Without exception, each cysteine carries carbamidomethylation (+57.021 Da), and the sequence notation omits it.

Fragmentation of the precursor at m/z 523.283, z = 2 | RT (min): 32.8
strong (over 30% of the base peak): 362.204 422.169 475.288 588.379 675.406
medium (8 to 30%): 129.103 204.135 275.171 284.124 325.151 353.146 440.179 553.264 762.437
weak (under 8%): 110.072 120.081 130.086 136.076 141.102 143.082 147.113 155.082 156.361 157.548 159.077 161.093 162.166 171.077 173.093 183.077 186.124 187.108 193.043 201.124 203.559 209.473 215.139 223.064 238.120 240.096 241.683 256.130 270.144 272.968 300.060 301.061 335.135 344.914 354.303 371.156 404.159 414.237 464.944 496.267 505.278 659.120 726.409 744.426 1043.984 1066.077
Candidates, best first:
  [Gln->pyro-Glu]-QATSSLISAGK - 0.99
Monoisotopic mass: 1044.5451 Da
Bonds covered: 9 of 10
Protein's organism: Homo sapiens
Stretches of unproven order: Q1-A2
Fragment ions: 147.113 = y1 | 204.135 = y2 | 275.171 = y3 | 362.204 = y4 | 475.288 = y5 | 588.379 = y6 | 675.406 = y7 | 762.437 = y8 | 183.077 = b2 | 284.124 = b3 | 371.156 = b4 | 129.103 = y1-18 | 130.086 = y1-17 | 186.124 = y2-18 | 187.108 = y2-17 | 744.426 = y8-18 | 353.146 = b4-18 | 440.179 = b5-18 | 553.264 = b6-18 | 155.082 = a2 | 256.130 = a3 | 159.077 = internal-SA | 173.093 = internal-AT | 201.124 = internal-SL

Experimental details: The sample under study is from Homo sapiens. Fragmentation method: HCD.